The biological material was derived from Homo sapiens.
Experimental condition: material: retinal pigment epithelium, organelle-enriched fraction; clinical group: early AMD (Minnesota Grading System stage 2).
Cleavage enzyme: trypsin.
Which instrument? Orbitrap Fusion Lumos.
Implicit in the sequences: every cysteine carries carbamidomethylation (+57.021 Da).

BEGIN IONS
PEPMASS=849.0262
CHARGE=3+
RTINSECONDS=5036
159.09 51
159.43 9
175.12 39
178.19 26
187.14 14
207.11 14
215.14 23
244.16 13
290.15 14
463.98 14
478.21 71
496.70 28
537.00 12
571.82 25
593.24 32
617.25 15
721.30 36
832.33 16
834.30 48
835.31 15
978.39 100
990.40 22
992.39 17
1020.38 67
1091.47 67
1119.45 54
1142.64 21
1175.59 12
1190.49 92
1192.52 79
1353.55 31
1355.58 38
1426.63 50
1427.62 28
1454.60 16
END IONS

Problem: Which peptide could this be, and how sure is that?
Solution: ERDSEGCWVAYTLEQQDGMDR (98%)

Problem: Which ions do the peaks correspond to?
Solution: 175.12: y1+ | 290.15: y2+ | 478.21: y4+ | 593.24: y5+ | 721.30: y6+ | 978.39: y8+ | 1091.47: y9+ | 1192.52: y10+ | 1355.58: y11+ | 1426.63: y12+ | 617.25: b5+ | 834.30: b7+ | 1020.38: b8+ | 1119.45: b9+ | 1190.49: b10+ | 1353.55: b11+ | 1454.60: b12+ | 832.33: y7-NH3+ | 992.39: a8+ | 187.14: int TL-CO | 215.14: int TL | 159.09: imm(W)

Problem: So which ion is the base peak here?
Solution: The ion observed at m/z 978.39 is y8+. It represents the last 8 residues (EQQDGMDR), charge 1+.

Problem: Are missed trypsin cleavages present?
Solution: 1, on the C-terminal side of R2.

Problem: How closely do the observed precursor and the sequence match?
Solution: m/z (calc) = 849.0288; error = -3.1 ppm.